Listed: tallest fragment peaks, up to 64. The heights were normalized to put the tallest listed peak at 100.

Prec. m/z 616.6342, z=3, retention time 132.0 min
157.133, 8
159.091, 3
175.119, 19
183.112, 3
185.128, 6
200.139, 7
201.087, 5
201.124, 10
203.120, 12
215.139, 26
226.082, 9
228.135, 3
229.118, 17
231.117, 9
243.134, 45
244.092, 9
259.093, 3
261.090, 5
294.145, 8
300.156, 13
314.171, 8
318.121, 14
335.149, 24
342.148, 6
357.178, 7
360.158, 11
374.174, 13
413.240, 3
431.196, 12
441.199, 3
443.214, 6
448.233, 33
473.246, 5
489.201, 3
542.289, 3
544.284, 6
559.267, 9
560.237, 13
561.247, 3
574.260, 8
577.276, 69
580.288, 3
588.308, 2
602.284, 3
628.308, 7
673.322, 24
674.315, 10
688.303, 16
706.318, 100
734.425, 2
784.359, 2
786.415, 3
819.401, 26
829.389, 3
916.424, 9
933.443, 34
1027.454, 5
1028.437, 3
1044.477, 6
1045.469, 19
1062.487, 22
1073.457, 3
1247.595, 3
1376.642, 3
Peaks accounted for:
y1 +R 175.119
y2 +C[Carbamidomethyl] 335.149
y3 +I 448.233
y4 +E 577.276
y5 +E 706.318
y6 +L 819.401
y7 +N 933.443
y8 +E 1062.487
b2 +IE 243.134
b3 +M 374.174
b4 +V 473.246
b5 +E 602.284
b6 +A 673.322
y2-NH3 318.121
y4-H2O 559.267
y5-H2O 688.303
y7-NH3 916.424
y8-H2O 1044.477
y8-NH3 1045.469
a2 215.139
internal AI-CO 157.133
internal AI 185.128
internal NL-CO 200.139
internal EA 201.087
internal VE-CO 201.124
internal MV-CO 203.120
internal EN-H2O 226.082
internal NL 228.135
internal VE 229.118
internal MV 231.117
internal EN 244.092
internal EE 259.093
internal EM 261.090
internal VEA 300.156
internal EAI 314.171
internal EMV-H2O 342.148
internal IEN 357.178
internal EMV 360.158
internal VEAI 413.240
internal MVEA 431.196
internal EAIE 443.214
internal EMVE 489.201
ID: IEMVEAIENLEEIC[Carbamidomethyl]R, probability 0.70; IEMVEALENLEEIC[Carbamidomethyl]R, probability 0.25
The sequence fits with Ile and with Leu.

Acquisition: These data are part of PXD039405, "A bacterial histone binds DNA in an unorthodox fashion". Sample details: organism: Bdellovibrio bacteriovorus; material: cells; extract: whole cell extract; method: Q Exactive, HCD, 120 min gradient. Digestion protease: trypsin. Fragmentation | HCD.